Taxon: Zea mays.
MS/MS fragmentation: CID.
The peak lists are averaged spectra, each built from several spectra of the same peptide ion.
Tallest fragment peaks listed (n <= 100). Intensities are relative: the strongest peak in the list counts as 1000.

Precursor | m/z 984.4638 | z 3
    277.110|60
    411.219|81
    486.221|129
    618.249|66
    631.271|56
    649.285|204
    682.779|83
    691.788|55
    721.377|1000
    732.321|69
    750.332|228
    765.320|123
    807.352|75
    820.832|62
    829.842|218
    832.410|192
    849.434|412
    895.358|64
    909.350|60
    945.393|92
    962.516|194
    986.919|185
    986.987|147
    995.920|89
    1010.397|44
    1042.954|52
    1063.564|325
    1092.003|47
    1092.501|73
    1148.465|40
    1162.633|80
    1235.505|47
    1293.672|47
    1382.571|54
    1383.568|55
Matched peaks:
- y3 +YTK, 411.219
- y7, 721.377
- y8 +Q, 849.434
- y9 +L, 962.516
- y10 +T, 1063.564
- y11 +V, 1162.633
- y12 +M, 1293.672
- b7, 486.221
- b8 +Y, 649.285
- b9 +T, 750.332
- b10 +G, 807.352
- b13 +PED, 1148.465
- b14 +S, 1235.505
- b15 +F, 1382.571
- y8-NH3, 832.410
- y20-H2O²⁺, 1092.501
- b8-H2O, 631.271
- b9-H2O, 732.321
- FE internal, 277.110
- b15 iso1, 1383.568
Candidates:
#1 AAASGGAYTGPEDSFFEMVTLQPGGVYTK 99%
Modified residues: none
Matched intensity: 71%
Order not fixed by the main ion series: A1-A7, P11-D13, F16-E17, P23-V26, Y27-K29